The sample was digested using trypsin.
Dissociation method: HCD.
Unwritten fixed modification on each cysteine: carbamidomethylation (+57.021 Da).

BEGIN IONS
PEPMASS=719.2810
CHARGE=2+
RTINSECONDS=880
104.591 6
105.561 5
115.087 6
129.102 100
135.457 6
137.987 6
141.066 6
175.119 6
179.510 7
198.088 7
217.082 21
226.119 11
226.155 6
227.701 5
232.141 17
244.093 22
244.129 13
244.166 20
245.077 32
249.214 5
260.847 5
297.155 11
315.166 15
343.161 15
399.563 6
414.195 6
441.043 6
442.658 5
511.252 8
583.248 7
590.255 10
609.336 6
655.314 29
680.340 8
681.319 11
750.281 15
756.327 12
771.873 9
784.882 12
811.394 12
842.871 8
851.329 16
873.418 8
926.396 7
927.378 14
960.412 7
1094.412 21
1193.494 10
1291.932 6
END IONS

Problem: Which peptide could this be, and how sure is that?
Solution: DEVNETCGEGDGR, probability 99%

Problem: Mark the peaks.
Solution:
245.077 b2+
244.093 int. GEG
217.082 a2+
1094.412 y10+
232.141 y2+
851.329 y8+
750.281 y7+
343.161 int. EVN
1193.494 y11+
590.255 y6+
175.119 y1+